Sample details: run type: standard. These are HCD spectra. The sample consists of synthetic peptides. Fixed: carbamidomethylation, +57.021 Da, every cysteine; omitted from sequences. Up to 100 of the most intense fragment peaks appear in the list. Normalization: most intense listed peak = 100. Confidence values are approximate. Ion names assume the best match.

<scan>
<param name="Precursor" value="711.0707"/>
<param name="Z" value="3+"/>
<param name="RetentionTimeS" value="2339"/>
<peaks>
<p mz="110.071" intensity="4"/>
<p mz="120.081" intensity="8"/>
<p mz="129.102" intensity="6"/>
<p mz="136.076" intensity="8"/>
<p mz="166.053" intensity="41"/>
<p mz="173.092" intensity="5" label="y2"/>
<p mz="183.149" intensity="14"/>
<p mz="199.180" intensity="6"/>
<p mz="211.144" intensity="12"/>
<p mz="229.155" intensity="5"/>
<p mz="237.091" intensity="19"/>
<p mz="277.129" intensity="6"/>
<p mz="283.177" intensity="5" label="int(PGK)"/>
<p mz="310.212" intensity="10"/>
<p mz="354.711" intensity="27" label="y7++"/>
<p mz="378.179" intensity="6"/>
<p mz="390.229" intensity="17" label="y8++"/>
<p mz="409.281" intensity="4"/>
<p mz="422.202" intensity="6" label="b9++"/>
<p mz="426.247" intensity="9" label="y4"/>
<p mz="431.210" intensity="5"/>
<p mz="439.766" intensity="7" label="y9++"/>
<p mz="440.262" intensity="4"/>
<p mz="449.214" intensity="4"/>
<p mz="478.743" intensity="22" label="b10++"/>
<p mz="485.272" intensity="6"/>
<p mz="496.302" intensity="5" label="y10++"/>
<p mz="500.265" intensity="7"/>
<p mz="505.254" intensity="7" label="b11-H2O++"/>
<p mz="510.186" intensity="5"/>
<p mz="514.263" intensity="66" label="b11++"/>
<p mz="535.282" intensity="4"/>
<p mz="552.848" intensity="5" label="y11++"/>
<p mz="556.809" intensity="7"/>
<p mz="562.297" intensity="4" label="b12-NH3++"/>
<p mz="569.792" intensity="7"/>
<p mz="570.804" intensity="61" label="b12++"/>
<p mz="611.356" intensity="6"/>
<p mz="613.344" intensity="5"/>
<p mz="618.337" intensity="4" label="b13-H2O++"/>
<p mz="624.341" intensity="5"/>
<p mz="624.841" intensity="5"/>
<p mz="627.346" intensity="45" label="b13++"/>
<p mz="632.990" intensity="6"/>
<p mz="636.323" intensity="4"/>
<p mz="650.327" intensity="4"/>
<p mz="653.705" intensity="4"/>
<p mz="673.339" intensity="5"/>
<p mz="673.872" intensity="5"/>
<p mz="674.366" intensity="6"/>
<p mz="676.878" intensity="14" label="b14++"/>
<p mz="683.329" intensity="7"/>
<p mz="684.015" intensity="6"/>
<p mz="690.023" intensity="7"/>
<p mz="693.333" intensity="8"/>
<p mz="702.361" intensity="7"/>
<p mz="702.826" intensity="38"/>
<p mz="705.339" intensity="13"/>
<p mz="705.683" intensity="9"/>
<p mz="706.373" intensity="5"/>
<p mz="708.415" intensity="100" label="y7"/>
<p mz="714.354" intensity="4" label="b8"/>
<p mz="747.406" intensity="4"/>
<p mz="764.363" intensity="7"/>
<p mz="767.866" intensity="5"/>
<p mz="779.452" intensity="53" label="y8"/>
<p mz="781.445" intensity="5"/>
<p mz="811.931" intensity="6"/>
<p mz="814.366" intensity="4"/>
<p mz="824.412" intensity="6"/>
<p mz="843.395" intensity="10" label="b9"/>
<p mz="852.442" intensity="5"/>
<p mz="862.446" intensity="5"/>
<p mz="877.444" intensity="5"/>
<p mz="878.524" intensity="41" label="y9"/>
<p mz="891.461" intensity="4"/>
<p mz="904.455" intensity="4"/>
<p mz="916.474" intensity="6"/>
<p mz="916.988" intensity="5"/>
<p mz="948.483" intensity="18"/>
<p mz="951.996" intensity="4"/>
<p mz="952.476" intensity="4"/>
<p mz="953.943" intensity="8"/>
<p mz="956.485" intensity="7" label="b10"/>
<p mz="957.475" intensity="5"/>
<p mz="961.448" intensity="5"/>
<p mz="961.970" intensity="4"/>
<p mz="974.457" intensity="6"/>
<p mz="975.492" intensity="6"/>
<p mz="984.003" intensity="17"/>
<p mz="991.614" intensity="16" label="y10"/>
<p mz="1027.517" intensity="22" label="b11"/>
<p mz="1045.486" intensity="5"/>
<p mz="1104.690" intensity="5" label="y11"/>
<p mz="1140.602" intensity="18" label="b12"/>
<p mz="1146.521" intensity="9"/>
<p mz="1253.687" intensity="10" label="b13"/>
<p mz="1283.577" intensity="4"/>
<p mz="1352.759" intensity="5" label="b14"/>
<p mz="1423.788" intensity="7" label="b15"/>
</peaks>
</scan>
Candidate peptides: {"AGRDVGSAELALLVAPGKPRPG": "99%"}
Mods: none; Formula: C93H159N29O28; Error: -0.3 ppm; Bond coverage: 10 of 21; Order not shown by the fragments: A1-A8, P16-K18, P19-R20, P21-G22